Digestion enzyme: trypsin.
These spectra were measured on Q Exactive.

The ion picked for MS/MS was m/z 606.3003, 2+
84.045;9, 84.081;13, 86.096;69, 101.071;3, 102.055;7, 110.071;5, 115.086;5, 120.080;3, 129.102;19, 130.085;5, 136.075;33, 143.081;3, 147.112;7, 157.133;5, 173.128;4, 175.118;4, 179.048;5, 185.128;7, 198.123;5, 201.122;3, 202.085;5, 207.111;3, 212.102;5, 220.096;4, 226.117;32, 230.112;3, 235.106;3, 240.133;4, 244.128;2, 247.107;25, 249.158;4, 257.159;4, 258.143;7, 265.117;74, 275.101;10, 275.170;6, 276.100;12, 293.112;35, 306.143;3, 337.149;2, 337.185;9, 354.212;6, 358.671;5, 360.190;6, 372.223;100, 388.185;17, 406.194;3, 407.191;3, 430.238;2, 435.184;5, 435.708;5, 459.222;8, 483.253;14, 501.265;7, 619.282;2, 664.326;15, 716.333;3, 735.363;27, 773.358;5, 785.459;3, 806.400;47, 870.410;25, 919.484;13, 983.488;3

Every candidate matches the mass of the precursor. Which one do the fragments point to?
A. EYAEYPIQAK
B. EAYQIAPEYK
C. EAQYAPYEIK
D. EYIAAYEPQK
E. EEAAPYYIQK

Pick D, EYIAAYEPQK. b and y ions matched in the spectrum: 3 for A, 1 for B, 1 for C, 10 for D and 2 for E.

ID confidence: 99%
Assigned peaks:
imm. E-H2O	84.045
imm. K-NH3	84.081
imm. L/I	86.096
imm. Q	101.071
a1	102.055
int AA-CO	115.086
y1-H2O	129.102
y1-NH3	130.085
imm. Y	136.075
int AA	143.081
y1	147.112
int IA-CO	157.133
int IA	185.128
int PQ-CO	198.123
int AY-CO	207.111
int PQ	226.117
int AY	235.106
y2-H2O	257.159
y2-NH3	258.143
a2	265.117
b2-H2O	275.101
y2	275.170
b2	293.112
int AAY	306.143
y3-H2O	354.212
y3	372.223
b3-H2O	388.185
b3	406.194
int AAYE	435.184
b4-H2O	459.222
y4-H2O	483.253
y4	501.265
y5	664.326
y6	735.363
y7	806.400
y8	919.484